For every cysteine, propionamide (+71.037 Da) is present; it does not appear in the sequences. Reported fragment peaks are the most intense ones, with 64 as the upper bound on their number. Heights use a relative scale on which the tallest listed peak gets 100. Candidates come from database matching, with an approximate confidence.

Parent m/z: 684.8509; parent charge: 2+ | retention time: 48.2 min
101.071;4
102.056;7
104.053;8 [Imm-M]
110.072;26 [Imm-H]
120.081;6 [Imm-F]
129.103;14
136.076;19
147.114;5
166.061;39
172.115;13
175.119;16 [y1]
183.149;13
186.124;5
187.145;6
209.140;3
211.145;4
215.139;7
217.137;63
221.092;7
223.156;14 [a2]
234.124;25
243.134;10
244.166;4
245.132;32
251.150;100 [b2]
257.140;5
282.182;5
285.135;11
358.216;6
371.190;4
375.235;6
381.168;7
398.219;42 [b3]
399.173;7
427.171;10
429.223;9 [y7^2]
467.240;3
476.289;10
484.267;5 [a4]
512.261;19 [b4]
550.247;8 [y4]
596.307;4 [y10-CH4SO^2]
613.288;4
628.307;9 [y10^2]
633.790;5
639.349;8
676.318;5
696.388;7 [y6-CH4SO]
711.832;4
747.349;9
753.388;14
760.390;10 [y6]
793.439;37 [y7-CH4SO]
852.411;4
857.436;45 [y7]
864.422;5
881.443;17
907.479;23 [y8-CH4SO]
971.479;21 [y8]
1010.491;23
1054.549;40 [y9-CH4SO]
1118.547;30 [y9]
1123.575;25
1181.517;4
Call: IHFNPPLPM(+15.99)MR [0.55]; alternatively IHFNPPLPMM(+15.99)R [0.45]
These differ only in where the modification sits.
Protein: Amine oxidase [flavin-containing] B (MAOB, P56560)
Location: 272-282
Protein's organism: Bos taurus

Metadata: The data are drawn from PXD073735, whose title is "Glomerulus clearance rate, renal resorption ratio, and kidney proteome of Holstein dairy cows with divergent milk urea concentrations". The sample material stems from Bos taurus. Digestion enzyme: trypsin. Acquisition instrument: Q Exactive HF.